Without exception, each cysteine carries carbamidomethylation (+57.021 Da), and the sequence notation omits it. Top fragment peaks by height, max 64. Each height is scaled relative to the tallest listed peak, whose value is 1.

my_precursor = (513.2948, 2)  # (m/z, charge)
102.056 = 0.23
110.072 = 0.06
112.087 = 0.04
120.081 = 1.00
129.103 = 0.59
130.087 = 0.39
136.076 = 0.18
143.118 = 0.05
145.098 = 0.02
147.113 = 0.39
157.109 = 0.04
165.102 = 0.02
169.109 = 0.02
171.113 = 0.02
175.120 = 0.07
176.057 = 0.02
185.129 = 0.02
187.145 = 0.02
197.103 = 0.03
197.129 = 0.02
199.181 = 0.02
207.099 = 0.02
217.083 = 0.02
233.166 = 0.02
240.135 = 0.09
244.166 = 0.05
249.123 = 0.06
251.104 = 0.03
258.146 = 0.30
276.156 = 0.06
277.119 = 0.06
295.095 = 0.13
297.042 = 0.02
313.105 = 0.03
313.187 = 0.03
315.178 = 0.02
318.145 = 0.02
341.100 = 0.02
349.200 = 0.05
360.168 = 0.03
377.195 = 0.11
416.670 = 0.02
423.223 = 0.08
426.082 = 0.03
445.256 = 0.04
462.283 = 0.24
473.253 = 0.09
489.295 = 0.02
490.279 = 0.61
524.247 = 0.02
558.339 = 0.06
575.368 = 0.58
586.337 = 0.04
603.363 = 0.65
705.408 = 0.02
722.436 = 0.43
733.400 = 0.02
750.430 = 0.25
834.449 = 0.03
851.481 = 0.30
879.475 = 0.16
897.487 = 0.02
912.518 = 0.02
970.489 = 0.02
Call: RGYLIFEK
Est. probability: 0.99
Modified residues: none
Monoisotopic mass: 1024.5706 Da
Share of listed intensity explained: 86%
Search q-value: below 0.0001
Neutral mass: 1024.575 Da
Assignments: immonium F = 120.081; b5 = 603.363; b4 = 490.279; y1-H2O = 129.103; a5 = 575.368; a6 = 722.436; y1-NH3 = 130.087; y1 = 147.113; a7 = 851.481; y2-H2O = 258.146; b6 = 750.430; a4 = 462.283; immonium E = 102.056; immonium Y = 136.076; b7 = 879.475; b3 = 377.195; b4-NH3 = 473.253; y3 = 423.223; internal FE-CO = 249.123; y2 = 276.156; internal FE = 277.119; a3 = 349.200; b5-NH3 = 586.337; immonium R-NH3 = 112.087; b3-NH3 = 360.168; b2-NH3 = 197.103; b6-NH3 = 733.400

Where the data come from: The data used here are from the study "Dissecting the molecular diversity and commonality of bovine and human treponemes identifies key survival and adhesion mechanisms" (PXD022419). Sample conditions: material: cell pellet. Digestion of the proteins employed trypsin. The mass spectrometer was Q Exactive.